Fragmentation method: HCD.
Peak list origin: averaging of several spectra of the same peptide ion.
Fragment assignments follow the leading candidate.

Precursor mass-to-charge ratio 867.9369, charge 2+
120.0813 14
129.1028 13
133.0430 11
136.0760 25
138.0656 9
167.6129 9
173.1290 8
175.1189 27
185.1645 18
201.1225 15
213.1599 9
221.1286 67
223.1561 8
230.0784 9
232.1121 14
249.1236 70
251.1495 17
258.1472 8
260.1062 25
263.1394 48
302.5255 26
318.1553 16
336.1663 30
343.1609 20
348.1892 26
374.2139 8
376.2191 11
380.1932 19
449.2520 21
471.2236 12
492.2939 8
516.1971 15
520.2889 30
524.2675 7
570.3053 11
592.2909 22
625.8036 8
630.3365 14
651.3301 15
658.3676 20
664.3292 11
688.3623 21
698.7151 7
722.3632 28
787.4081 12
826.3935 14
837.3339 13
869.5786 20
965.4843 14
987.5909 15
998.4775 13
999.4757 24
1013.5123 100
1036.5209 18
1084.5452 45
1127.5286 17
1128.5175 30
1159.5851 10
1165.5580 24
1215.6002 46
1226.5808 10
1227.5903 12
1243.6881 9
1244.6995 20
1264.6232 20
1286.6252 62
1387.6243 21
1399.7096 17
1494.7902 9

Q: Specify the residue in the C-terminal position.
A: R, arginine.

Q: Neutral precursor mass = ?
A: A neutral mass of 1733.859 Da follows from (m/z − 1.00728) × 2.

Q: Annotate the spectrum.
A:
mz,ion
175.12,y1
658.37,y6
787.41,y7
1013.51,y9
1084.55,y10
1215.60,y11
1286.63,y12
1399.71,y13
336.17,b3
449.25,b4
520.29,b5
651.33,b6
722.36,b7
570.31,y5-NH3
318.16,b3-H2O
1227.59,b12-H2O
492.29,a5

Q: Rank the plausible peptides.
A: PTHLAMAPEEAPAMLR [0.99]

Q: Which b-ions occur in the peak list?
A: b3, b4, b5, b6 and b7.

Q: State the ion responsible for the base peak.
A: m/z 1013.5123 represents y9, namely the last 9 residues (PEEAPAMLR), charge 1+.

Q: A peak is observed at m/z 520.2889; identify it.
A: For m/z 520.2889, the assignment is b5: the first 5 residues (PTHLA), charge 1+.

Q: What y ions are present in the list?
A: y1, y6, y7, y9, y10, y11, y12 and y13.